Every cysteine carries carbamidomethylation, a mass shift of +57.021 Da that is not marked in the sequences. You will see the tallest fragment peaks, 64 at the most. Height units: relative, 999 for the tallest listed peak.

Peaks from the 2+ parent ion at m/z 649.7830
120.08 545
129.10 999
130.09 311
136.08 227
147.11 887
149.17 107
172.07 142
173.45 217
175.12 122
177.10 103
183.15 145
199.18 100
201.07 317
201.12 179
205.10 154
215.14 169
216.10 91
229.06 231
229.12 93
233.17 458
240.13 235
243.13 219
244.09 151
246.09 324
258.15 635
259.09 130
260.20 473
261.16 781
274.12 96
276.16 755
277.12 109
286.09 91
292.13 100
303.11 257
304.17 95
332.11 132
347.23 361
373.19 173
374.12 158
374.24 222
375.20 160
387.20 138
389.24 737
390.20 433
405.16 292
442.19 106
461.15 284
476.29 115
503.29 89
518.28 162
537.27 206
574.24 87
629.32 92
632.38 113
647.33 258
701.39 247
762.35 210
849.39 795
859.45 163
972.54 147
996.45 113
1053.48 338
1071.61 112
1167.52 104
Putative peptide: MNGFSDEEIEK
Chance of being right: 99%
Alternative assignments: none
Monoisotopic mass: 1297.5496 Da | Mass error: +1.4 ppm | Bonds covered: 10 of 10 | Protein match: Rhodanese-like protein (HMPREF0397_1546, D5REB1) | Residues: 26-36 | Measured neutral mass: 1297.551 Da | Order not shown by the fragments: none
Peak identities:
- 120.08: Imm-F
- 129.10: y1-H2O
- 130.09: y1-NH3
- 147.11: y1
- 172.07: internal NG
- 177.10: internal GF-CO
- 205.10: internal GF
- 215.14: internal EI-CO
- 229.06: b2-NH3
- 243.13: internal EI
- 246.09: b2
- 258.15: y2-H2O
- 259.09: internal EE
- 274.12: internal GFS-H2O
- 276.16: y2
- 286.09: b3-NH3
- 292.13: internal GFS
- 303.11: b3
- 332.11: internal SDE
- 374.12: internal DEE
- 389.24: y3
- 461.15: internal SDEE
- 518.28: y4
- 629.32: y5-H2O
- 647.33: y5
- 762.35: y6
- 849.39: y7
- 996.45: y8
- 1053.48: y9
- 1167.52: y10

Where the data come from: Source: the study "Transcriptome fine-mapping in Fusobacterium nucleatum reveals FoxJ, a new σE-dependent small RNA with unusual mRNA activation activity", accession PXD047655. The specimen is from Fusobacterium nucleatum subsp. nucleatum ATCC 23726. Recorded for this sample: strain: ATCC 23726; material: cells; genome: NZ_CP028109.1. The digestion used trypsin. The fragmentation method was HCD, and the measurements were made on Orbitrap Fusion.